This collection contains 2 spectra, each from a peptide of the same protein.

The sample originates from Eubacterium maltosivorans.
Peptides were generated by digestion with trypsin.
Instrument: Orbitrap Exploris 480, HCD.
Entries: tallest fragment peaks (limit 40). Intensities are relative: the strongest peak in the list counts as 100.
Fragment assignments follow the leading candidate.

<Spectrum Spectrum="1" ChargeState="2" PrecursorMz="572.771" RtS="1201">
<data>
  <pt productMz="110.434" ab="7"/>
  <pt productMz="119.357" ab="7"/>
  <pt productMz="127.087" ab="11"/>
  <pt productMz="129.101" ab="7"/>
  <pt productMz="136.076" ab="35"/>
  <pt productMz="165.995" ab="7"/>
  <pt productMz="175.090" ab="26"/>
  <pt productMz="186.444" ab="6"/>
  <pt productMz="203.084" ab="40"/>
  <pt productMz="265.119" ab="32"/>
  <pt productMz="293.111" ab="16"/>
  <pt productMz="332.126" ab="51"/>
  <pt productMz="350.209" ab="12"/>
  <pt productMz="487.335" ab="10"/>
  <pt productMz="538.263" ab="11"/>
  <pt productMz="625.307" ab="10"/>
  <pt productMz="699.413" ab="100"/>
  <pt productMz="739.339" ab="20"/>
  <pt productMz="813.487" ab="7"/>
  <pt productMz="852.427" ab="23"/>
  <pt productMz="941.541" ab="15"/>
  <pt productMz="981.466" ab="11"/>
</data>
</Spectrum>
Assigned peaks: 129.101 [y1-H2O], 136.076 [imm(Y)], 265.119 [a2], 293.111 [b2], 538.263 [y4], 625.307 [y5], 739.339 [y6], 852.427 [y7], 981.466 [y8]
Peptide call: YEINSPYMK (prob. 99%)
Apparently also in the isolation window: AMEIPDAIRK, charge 2, m/z 572.31; its peaks: 203.084 [b2], 332.126 [b3], 487.335 [y4], 699.413 [y6], 941.541 [y8]

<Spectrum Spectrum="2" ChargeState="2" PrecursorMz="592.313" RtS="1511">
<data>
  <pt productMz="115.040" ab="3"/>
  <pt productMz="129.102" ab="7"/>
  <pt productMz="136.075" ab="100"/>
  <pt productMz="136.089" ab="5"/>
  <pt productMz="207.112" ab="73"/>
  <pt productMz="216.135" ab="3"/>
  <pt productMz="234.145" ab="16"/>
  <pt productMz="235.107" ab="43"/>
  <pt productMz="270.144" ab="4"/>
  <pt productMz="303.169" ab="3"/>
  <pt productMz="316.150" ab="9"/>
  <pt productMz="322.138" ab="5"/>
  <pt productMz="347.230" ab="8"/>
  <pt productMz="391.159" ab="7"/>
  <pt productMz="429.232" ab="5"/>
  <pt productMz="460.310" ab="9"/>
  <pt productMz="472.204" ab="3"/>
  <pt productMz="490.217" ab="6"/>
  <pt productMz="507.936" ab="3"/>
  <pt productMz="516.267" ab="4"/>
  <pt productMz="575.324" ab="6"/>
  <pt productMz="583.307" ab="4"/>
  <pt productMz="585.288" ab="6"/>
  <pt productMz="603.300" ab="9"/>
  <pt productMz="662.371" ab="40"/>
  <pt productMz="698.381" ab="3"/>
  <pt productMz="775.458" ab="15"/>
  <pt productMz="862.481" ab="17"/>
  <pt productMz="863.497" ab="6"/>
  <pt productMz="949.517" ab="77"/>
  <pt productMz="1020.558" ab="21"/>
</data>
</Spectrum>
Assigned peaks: 129.102 [y1-H2O], 136.075 [imm(Y)], 207.112 [a2], 216.135 [y2-H2O], 234.145 [y2], 235.107 [b2], 316.150 [int ISD], 322.138 [b3], 347.230 [y3], 391.159 [b4-H2O], 429.232 [int ISDL], 460.310 [y4], 583.307 [parent-H2O++], 662.371 [y6], 775.458 [y7], 862.481 [y8], 949.517 [y9], 1020.558 [y10]
Peptide call: YASSISDLISK (prob. 99%)

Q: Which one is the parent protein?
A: Vitamin B12-dependent ribonucleotide reductase (CPZ25_002855, A0A4P9C4M6).

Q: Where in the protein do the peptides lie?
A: YEINSPYMK (525-533), YASSISDLISK (889-899).

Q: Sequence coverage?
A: Coverage 2% (20/979 residues).